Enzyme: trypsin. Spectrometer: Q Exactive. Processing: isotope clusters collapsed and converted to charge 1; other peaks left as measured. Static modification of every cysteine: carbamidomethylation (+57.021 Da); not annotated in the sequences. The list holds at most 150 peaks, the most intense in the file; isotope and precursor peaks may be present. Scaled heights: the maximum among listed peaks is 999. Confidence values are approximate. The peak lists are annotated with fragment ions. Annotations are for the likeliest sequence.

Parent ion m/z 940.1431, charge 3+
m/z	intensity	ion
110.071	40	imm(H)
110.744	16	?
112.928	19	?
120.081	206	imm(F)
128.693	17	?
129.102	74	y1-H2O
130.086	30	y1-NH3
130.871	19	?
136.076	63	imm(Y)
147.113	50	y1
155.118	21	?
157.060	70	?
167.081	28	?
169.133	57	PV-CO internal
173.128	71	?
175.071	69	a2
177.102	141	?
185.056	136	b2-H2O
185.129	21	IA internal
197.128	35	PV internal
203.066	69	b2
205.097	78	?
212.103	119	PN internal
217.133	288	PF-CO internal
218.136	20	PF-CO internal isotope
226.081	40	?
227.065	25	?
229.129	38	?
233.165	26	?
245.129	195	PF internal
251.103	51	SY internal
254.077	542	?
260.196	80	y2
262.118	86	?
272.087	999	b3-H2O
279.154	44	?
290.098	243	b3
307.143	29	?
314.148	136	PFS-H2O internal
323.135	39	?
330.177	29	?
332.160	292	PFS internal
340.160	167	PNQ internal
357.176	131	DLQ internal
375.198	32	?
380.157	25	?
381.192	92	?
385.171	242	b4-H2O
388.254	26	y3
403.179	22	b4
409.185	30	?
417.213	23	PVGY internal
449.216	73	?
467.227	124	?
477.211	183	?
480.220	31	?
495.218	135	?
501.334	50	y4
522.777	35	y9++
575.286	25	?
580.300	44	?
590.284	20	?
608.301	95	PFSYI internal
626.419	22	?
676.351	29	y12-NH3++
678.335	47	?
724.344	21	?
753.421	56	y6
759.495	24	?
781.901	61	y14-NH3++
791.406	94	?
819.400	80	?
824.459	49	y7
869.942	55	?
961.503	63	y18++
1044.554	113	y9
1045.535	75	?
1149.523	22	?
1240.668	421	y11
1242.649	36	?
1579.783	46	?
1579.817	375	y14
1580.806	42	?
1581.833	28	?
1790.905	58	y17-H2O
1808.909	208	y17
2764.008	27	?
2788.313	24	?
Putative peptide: DSSIPFSYIAGTPNQPVGYAHDLQLK - 0.99
PTMs: none
Chemical formula: C128H192N32O40
Monoisotopic mass: 2817.3974 Da
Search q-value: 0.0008
Residues the ladder does not order: D1-S2, P5-Y8, A10-T12, P13-Q15, P16-V17, G18-Y19, H21-D22